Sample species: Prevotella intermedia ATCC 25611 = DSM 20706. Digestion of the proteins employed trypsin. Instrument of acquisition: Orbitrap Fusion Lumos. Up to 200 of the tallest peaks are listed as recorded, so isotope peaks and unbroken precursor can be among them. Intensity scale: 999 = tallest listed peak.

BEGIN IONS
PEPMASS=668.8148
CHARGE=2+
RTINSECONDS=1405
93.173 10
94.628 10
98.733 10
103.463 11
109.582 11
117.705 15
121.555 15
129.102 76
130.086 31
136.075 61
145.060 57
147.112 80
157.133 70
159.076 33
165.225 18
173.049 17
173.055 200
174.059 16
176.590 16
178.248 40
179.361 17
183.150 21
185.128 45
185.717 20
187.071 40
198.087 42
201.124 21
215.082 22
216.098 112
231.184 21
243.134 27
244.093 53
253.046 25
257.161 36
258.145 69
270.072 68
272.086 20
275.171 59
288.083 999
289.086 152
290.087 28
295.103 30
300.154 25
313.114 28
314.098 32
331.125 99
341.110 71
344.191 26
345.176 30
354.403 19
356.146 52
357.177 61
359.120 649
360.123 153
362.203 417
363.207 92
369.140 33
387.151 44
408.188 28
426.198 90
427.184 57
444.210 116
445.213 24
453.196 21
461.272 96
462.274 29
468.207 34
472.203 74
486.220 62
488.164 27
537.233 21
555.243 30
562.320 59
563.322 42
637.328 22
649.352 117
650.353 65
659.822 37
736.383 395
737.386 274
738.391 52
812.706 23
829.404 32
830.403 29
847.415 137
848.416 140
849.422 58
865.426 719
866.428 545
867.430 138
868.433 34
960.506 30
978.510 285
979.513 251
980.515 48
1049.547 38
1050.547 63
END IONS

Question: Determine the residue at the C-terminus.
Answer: K = lysine.

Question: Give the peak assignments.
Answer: 147.112 y1, 275.171 y2, 362.203 y3, 461.272 y4, 562.320 y5, 649.352 y6, 736.383 y7, 865.426 y8, 978.510 y9, 1049.547 y10, 173.055 b2, 288.083 b3, 359.120 b4, 472.203 b5, 129.102 y1-18, 130.086 y1-17, 257.161 y2-18, 258.145 y2-17, 344.191 y3-18, 345.176 y3-17, 847.415 y8-18, 960.506 y9-18, 270.072 b3-18, 341.110 b4-18, 145.060 a2, 331.125 a4, 444.210 a5, 157.133 internal-AI-28, 159.076 internal-DA-28, 185.128 internal-AI, 187.071 internal-DA, 198.087 internal-SQ-18, 201.124 internal-TV, 216.098 internal-SQ, 243.134 internal-IE, 244.093 internal-GDA, 300.154 internal-DAI, 357.177 internal-GDAI, 174.059 b2 13C, 289.086 b3 13C, 290.087 b3 13C2, 360.123 b4 13C, 363.207 y3 13C, 445.213 a5 13C, 462.274 y4 13C, 563.322 y5 13C, 650.353 y6 13C, 737.386 y7 13C, 738.391 y7 13C2, 848.416 y8-18 13C, 849.422 y8-18 13C2, 866.428 y8 13C, 867.430 y8 13C2, 868.433 y8 13C3, 979.513 y9 13C, 980.515 y9 13C2

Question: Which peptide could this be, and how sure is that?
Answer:
  N(+0.98)GDAIESSTVSQK: very high

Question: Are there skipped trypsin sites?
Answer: Zero missed sites.